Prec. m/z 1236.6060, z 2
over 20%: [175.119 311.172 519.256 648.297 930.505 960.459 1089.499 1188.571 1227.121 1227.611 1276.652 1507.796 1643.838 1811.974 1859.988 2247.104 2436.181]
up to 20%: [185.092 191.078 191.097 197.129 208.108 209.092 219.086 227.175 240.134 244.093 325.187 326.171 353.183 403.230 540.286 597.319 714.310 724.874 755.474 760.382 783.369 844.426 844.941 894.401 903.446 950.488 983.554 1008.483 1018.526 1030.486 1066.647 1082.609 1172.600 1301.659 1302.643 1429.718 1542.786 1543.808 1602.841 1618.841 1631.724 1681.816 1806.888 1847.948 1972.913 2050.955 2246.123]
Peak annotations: 175.119 [y1]; 197.129 [int PV]; 208.108 [b2-H2O]; 209.092 [b2-NH3]; 403.230 [y3]; 519.256 [b5-H2O]; 540.286 [y4]; 648.297 [b6-H2O]; 903.446 [y7]; 960.459 [y8]; 1089.499 [y9]; 1188.571 [y10]; 1227.611 [p-H2O++]; 1301.659 [y11]; 1429.718 [y12]; 1542.786 [y13]; 1643.838 [y14]; 1806.888 [y15]; 2050.955 [y17]; 2247.104 [y19]
Potential peptides: {"QPPVN[+0.9840]EYTLQLVEGYAEHVER": 0.85, "Q[+0.9840]PPVNEYTLQLVEGYAEHVER": 0.05}
Modified residues: deamidation on N5 | Molecular formula: C110H166N28O37 | Calculated mass: 2471.1969 Da | Taxon: Streptomyces rimosus | Measured neutral mass: 2471.197 Da

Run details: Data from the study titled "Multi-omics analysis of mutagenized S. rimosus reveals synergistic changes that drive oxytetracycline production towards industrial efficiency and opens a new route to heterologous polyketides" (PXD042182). The origin of the sample is Streptomyces rimosus subsp. rimosus. Sample conditions: material: cells. Digestion: trypsin. These spectra were measured on Q Exactive HF. Fragment peaks have been charge-reduced to 1+ wherever their charge could be determined.